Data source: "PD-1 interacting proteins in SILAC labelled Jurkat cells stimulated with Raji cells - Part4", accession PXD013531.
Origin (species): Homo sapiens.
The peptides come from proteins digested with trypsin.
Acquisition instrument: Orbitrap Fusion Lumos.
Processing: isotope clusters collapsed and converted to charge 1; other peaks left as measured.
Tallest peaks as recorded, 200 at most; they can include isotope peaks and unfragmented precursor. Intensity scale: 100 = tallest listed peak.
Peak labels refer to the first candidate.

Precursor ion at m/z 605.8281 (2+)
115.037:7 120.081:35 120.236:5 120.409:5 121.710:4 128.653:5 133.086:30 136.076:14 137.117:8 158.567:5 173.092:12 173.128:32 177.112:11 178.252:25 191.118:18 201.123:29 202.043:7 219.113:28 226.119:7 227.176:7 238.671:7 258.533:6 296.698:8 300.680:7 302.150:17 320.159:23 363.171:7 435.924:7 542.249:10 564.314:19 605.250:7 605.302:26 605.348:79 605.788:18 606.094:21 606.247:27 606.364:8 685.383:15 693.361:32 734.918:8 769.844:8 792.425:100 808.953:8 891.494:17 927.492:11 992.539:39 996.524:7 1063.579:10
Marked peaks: {"564.314": "y_4", "693.361": "y_5", "792.425": "y_6", "891.494": "y_7", "992.539": "y_8", "1063.579": "y_9", "219.113": "b_2", "320.159": "b_3", "302.150": "b_3-H2O", "191.118": "a_2", "173.092": "int AT", "173.128": "int TV-CO", "201.123": "int TV", "120.081": "F immonium"}
Rank 1: FATVVEELFR
Probability correct: 99%
Close rivals: n/a
Formula: C57H87N13O16
Error: +1.9 ppm
Cleavages seen: 6 of 9